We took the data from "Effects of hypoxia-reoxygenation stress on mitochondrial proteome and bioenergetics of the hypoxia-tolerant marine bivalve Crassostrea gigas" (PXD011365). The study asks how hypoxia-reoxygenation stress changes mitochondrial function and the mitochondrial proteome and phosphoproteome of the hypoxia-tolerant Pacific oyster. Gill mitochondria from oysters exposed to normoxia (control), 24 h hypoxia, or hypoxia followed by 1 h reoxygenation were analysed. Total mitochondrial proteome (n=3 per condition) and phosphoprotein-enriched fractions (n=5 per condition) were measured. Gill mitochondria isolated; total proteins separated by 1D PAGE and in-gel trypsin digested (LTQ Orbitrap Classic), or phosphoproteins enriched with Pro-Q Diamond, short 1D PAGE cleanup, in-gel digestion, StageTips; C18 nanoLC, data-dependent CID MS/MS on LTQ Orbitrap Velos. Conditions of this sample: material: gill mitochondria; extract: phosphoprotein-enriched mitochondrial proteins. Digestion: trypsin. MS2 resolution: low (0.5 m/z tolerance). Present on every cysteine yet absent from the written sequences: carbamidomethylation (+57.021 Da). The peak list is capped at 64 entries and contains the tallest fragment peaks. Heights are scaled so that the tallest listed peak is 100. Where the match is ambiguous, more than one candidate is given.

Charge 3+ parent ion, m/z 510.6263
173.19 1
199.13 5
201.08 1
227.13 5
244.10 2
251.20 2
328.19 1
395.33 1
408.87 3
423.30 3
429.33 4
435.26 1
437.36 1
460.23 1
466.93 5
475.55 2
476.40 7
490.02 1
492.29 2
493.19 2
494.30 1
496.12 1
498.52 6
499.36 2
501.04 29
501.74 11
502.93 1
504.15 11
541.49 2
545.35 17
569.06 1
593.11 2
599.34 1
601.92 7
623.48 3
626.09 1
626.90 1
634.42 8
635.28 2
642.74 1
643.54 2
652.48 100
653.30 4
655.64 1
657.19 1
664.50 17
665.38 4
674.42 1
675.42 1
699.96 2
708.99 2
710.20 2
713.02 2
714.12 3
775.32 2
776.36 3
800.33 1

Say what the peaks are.
mz,ion
501.04,y4
408.87,y7++
545.35,y10++
601.92,y11++
652.48,y12++
708.99,y13++
227.13,b2
423.30,b4-H2O
199.13,a2

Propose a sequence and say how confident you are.
LITIGTDVTDGLRR
Probability: 99%

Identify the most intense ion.
Identity of m/z 652.48: y12++ - the last 12 residues (TIGTDVTDGLRR), charge 2+.

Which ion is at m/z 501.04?
That peak, m/z 501.04, is y4: the last 4 residues (GLRR), charge 1+.

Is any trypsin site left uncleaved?
The enzyme failed to cut after R13, giving a count of 1.

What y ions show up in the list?
y4, y7, y10, y11, y12 and y13.